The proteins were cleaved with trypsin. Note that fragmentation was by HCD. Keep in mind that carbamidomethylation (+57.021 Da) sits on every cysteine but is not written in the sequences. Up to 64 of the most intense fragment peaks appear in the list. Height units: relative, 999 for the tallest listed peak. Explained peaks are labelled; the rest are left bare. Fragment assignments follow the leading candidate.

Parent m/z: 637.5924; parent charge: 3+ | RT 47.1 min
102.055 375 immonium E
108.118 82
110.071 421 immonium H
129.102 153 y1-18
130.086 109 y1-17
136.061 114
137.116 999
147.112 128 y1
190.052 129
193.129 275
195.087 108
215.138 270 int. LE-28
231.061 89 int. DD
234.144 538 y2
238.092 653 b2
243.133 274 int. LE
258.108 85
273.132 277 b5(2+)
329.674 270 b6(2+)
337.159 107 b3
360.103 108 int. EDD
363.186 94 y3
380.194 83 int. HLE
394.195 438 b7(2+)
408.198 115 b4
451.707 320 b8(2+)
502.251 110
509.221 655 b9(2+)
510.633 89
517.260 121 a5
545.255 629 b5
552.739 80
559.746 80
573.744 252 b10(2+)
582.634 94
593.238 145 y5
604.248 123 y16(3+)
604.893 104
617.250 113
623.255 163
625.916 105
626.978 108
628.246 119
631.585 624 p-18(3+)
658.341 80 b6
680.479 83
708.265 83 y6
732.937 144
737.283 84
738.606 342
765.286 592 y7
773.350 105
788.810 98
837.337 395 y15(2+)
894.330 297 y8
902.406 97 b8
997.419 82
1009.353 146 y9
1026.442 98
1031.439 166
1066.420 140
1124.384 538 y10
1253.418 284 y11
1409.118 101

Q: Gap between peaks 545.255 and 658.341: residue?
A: With a residue mass of 113.084, leucine or isoleucine (L/I) matches the gap of 113.086.

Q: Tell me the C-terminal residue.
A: Lysine, K.

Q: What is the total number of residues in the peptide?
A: Length: 17 residues.

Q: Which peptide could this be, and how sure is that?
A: {"[Carbamyl]-GHVAHLEDDEGDDDESK": "99%"}